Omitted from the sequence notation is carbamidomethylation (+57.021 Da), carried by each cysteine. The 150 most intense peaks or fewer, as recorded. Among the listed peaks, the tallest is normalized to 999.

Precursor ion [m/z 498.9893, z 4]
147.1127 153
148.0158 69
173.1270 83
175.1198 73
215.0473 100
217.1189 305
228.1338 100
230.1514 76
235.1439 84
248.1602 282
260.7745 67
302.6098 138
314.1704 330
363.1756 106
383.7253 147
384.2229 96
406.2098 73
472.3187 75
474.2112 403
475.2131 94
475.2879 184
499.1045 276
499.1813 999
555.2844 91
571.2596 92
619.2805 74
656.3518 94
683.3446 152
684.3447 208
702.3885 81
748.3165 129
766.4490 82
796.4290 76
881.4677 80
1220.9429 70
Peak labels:
248.1602: y2
475.2879: y4
147.1127: y1
383.7253: y6^2+
766.4490: y6
881.4677: y7
230.1514: y2-H2O
406.2098: int YKN
Ranking:
- ACDDKIM[+15.9949]YVDYKNITK (0.90)
Mods: oxidation on M7
Formula: C86H137N21O29S2
Monoisotopic mass: 1991.9333 Da
Error: -2.6 ppm
Matched intensity: 19%
Cleavages seen: 5 of 15
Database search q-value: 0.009
Source protein: Pyruvate kinase 1 (CDC19, P00549)
Taxon: Saccharomyces cerevisiae

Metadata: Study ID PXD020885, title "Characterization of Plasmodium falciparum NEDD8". The sample originates from Saccharomyces cerevisiae. Digestion enzyme: trypsin. Fragmentation by HCD; spectra measured on Q Exactive HF.